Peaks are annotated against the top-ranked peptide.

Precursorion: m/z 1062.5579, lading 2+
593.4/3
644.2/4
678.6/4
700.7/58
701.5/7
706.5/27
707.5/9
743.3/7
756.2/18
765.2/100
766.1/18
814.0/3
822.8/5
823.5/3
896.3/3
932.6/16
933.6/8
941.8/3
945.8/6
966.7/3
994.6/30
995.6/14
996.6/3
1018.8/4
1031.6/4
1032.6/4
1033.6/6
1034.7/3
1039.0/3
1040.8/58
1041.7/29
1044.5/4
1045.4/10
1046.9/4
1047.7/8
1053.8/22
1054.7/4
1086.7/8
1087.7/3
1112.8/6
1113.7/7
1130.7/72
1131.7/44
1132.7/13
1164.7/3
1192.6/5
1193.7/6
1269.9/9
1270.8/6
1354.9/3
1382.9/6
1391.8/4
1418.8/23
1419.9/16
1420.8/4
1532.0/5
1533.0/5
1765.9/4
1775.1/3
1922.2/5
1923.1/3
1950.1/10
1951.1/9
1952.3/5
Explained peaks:
* 593.4 = y5
* 706.5 = y6 +L
* 932.6 = y8 +PE
* 1033.6 = y9 +T
* 1130.7 = y10 +P
* 700.7 = y12++ +LR
* 765.2 = y13++ +E
* 822.8 = y14++ +D
* 945.8 = y16++ +VF
* 994.6 = b8
* 1192.6 = b10 +PT
* 1418.8 = b12 +PE
* 1532.0 = b13 +L
* 1765.9 = b15 +SF
* 1950.1 = b17 +AL
* 1112.8 = y10-H2O
* 1113.7 = y10-NH3
* 1269.9 = y11-NH3
* 1382.9 = y12-NH3
* 756.2 = y13-H2O++
* 1164.7 = a10
* 1053.8 = precursor-H2O++
* 707.5 = y6 13C
* 933.6 = y8 13C
* 995.6 = b8 13C
* 1034.7 = y9 13C
* 1131.7 = y10 13C
* 1270.8 = y11-NH3 13C
* 1419.9 = b12 13C
* 1533.0 = b13 13C
* 1951.1 = b17 13C
ID: AYVFDELRPTPELSFALR - 99%
Precursor error: -1.8 ppm
Explained intensity: 69%
Cleavages seen: 11 of 17
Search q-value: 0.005
Organism: Butyrivibrio fibrisolvens
Neutral mass: 2123.101 Da

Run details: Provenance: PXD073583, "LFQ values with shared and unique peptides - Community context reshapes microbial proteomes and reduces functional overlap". Experimental condition: medium: YCFA medium. The protease here was trypsin. MS/MS fragmentation: CID. MS2 resolution: low (0.5 m/z tolerance).